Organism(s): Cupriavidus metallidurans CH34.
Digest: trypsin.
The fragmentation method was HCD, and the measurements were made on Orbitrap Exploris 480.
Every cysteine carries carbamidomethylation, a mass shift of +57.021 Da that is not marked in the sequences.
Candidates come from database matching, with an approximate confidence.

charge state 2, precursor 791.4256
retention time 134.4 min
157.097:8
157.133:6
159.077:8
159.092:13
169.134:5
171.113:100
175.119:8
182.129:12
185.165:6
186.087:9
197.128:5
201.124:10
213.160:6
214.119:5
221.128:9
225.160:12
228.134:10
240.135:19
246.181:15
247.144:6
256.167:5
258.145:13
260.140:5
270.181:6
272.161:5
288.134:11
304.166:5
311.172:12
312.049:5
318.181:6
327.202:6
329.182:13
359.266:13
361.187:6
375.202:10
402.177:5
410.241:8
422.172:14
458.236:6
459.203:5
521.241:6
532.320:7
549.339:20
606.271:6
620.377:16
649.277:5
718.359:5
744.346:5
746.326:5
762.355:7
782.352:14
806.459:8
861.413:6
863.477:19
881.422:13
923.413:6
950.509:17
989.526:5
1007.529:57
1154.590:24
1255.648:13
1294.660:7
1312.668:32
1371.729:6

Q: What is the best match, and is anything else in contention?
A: VAVGTFGSGWAW(kyn)LVK - 0.90

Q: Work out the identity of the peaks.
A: VG internal 157.097; GT internal 159.077; immonium W 159.092; b2 171.113; LV-28 internal 185.165; LV internal 213.160; AVG internal 228.134; VGT-18 internal 240.135; y2 246.181; VGT internal 258.145; b3 270.181; W(kyn)L internal 304.166; b4 327.202; AVGT internal 329.182; y3 359.266; AW(kyn)L internal 375.202; SGWA internal 402.177; b5-18 410.241; y4 549.339; y5 620.377; y6 806.459; y7 863.477; y8 950.509; y9-18 989.526; y9 1007.529; y10 1154.590; y11 1255.648; y12-18 1294.660; y12 1312.668

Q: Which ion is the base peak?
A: The signal at m/z 171.113 corresponds to b2, namely the first 2 residues (VA), charge 1+.

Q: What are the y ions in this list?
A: y2, y3, y4, y5, y6, y7, y8, y9, y10, y11 and y12.